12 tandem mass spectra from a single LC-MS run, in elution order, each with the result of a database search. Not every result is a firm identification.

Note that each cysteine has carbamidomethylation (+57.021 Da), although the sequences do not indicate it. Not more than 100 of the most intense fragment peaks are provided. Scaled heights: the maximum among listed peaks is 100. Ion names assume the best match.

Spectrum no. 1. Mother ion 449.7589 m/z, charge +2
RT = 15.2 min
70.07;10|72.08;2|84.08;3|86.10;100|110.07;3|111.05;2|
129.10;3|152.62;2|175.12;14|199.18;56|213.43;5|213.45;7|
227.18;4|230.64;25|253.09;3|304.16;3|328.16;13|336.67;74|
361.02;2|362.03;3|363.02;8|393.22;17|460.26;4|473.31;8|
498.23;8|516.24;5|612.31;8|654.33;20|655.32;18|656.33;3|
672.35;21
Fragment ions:
- y1, 175.12
- y2, 304.16
- y3, 460.26
- y5, 672.35
- y5^2, 336.67
- y6^2, 393.22
- b2, 227.18
- y5-H2O, 654.33
- y5-NH3, 655.32
- y5-NH3^2, 328.16
- a2, 199.18
- internal PDRE, 498.23
- immonium P, 70.07
- immonium L/I, 86.10
Sequence: IIPDRER - moderate, 80%

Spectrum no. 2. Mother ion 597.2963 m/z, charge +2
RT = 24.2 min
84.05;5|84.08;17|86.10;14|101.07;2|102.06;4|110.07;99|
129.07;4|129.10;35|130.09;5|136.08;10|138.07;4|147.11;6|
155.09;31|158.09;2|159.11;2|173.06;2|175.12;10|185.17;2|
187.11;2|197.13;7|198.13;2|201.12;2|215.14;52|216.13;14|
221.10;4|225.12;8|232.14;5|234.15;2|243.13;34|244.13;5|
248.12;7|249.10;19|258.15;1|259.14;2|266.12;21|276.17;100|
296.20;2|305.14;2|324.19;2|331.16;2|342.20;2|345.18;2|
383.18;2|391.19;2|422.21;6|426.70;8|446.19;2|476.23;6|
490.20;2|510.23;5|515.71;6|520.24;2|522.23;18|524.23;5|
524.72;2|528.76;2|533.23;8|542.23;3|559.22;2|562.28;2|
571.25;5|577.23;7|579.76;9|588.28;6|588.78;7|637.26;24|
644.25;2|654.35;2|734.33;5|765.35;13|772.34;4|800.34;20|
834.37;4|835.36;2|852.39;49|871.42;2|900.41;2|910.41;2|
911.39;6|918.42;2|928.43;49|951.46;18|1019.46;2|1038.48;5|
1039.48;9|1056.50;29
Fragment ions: none
Sequence: no peptide assigned

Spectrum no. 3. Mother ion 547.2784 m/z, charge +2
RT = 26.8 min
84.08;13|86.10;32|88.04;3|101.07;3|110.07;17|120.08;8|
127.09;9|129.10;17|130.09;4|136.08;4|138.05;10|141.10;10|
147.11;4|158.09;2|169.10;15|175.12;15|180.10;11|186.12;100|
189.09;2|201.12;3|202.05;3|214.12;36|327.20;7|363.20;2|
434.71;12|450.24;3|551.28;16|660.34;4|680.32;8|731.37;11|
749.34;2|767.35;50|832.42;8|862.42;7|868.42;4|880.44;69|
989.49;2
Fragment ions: none
Sequence: no peptide assigned

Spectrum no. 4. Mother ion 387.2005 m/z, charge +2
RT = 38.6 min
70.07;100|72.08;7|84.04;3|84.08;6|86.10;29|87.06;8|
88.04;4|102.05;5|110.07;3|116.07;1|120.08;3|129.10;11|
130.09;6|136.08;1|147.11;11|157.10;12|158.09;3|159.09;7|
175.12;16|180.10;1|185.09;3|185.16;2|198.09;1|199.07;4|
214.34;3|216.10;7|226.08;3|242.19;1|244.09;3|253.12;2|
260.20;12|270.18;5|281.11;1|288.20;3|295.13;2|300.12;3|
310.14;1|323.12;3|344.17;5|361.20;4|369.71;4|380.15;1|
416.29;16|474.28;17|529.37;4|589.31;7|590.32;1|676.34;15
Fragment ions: none
Sequence: no peptide assigned

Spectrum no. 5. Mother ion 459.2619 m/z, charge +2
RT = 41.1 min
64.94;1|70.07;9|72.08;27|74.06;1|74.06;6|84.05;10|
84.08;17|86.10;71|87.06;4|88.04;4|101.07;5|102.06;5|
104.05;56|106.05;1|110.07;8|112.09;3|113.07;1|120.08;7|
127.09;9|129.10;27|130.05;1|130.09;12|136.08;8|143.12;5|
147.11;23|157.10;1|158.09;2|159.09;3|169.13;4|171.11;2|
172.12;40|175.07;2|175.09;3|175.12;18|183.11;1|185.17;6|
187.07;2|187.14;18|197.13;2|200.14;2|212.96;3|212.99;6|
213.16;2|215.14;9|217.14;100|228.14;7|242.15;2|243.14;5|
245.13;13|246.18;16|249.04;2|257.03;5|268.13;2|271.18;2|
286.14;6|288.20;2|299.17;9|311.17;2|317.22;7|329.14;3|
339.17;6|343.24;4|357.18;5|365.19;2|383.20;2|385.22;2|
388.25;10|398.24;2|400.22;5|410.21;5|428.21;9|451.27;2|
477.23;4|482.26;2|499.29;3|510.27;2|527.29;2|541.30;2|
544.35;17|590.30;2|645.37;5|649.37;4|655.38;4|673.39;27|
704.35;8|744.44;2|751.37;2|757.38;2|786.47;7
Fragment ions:
- y1, 147.11
- y2, 246.18
- y3, 317.22
- y4, 388.25
- y6, 544.35
- y7, 673.39
- y8, 786.47
- b2, 245.13
- y1-H2O, 129.10
- y1-NH3, 130.09
- y7-H2O, 655.38
- a2, 217.14
- internal VA-CO, 143.12
- internal GV, 157.10
- internal VA, 171.11
- internal EG, 187.07
- internal LE-CO, 215.14
- internal GVA, 228.14
- internal VAA, 242.15
- internal LE, 243.14
- internal EGV-H2O, 268.13
- internal EGV, 286.14
- internal GVAA, 299.17
- internal EGVA, 357.18
- immonium V, 72.08
- immonium E-H2O, 84.05
- immonium K-NH3, 84.08
- immonium L/I, 86.10
- immonium E, 102.06
- immonium M, 104.05
Sequence: MLEGVAAVK - high, 95%

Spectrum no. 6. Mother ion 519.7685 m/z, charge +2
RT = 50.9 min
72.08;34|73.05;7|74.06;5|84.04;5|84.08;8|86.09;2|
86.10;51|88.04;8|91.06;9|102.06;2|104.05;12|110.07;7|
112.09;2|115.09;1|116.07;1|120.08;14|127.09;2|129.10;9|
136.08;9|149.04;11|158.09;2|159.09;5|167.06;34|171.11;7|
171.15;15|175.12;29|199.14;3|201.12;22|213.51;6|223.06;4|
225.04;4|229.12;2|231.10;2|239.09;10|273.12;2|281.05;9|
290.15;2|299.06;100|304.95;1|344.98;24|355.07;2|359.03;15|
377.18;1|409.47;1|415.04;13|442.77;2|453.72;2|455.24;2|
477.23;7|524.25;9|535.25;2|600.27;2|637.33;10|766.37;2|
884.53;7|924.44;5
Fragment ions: none
Sequence: no peptide assigned

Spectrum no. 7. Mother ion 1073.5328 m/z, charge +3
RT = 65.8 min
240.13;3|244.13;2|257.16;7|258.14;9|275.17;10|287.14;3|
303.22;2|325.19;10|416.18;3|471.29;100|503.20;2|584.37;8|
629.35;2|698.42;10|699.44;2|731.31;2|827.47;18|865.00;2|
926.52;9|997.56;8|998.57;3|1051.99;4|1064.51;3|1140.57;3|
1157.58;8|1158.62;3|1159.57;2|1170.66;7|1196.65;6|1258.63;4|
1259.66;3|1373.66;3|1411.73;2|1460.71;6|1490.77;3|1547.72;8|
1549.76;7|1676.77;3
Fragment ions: none
Sequence: unidentified

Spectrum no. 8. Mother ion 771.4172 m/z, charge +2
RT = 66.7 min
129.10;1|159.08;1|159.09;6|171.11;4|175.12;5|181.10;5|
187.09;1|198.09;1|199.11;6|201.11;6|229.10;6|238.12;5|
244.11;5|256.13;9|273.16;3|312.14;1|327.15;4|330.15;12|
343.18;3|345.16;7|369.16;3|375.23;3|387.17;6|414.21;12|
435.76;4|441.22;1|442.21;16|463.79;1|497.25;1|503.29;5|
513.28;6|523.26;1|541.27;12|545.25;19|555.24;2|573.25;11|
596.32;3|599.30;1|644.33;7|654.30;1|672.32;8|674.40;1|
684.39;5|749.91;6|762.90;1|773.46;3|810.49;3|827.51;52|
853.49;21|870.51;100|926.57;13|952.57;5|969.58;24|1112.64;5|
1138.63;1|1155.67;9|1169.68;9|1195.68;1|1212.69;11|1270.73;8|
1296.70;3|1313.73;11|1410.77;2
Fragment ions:
- y1, 175.12
- y6, 773.46
- y7, 870.51
- y7^2, 435.76
- b5, 672.32
- y7-NH3, 853.49
- b5-H2O, 654.30
- a5, 644.33
- precursor-NH3^2, 762.90
Sequence: [+42.0106]-MTFHIPSLRELR - very low, 35%

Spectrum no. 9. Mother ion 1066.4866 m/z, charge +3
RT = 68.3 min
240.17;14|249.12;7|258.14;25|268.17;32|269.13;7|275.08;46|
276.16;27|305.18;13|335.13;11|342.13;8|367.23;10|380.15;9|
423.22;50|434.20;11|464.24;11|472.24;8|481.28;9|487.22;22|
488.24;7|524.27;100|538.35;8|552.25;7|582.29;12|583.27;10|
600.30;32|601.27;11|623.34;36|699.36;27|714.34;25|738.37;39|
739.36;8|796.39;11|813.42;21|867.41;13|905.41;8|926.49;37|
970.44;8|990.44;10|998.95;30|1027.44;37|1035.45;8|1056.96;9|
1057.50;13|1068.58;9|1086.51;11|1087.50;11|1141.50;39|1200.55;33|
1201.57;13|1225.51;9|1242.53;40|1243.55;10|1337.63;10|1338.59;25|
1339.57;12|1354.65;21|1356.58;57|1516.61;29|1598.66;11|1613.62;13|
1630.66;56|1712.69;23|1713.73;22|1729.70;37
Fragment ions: none
Sequence: unidentified
Part of the spectrum fits: VLSGDQVNLCNPGIVNCNTNCEDVTFEK/3 at m/z 1066.15, with y2 276.16, y3 423.22, b5 472.24, y4 524.27, b6 600.30, y5 623.34, y7 867.41, b9 926.49, y8 1027.44, y10 1242.53, b13 1354.65, y11 1356.58, y12 1516.61, y13 1630.66

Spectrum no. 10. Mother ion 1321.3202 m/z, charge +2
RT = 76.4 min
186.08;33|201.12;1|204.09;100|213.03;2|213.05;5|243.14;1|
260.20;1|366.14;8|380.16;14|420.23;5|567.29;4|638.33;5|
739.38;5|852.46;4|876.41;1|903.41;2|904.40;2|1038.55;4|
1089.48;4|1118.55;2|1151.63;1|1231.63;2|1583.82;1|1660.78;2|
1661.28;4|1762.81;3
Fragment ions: none
Sequence: unassigned

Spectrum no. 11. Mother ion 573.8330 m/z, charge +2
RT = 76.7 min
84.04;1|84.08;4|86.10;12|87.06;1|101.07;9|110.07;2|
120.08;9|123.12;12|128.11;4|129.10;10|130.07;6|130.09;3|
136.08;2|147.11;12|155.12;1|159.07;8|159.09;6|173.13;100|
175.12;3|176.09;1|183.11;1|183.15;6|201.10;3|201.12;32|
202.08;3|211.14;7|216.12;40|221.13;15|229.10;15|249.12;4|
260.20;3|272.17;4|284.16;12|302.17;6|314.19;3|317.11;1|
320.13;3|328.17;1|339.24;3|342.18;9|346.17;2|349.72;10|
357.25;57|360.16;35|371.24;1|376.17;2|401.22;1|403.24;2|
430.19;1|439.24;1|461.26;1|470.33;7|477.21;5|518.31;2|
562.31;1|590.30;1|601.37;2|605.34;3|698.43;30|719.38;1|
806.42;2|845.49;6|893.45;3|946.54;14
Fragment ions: none
Sequence: no confident match

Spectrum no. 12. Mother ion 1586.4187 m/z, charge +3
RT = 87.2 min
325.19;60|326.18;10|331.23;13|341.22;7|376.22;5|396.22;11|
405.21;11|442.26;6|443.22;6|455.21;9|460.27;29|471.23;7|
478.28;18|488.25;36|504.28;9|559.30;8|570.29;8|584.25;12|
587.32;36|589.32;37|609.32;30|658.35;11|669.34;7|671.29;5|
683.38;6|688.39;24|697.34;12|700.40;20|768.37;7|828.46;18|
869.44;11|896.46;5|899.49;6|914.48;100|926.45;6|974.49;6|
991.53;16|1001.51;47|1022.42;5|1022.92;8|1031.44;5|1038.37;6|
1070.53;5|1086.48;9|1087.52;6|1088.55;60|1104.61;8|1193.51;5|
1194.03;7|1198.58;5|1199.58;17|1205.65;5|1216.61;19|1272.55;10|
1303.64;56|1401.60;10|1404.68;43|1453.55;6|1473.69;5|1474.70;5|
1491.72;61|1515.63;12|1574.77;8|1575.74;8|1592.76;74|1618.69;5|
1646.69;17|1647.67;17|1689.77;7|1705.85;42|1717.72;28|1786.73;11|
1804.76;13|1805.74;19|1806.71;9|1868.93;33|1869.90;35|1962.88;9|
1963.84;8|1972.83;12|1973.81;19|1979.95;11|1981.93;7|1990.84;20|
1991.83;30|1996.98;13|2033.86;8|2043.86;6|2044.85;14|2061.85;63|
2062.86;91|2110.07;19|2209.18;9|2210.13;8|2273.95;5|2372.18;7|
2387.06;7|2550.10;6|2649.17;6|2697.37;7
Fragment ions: none
Sequence: not identified

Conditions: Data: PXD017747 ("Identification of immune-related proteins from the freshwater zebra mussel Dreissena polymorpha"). Organism: Dreissena polymorpha. The proteins were cleaved with trypsin. These spectra were measured on Q Exactive HF.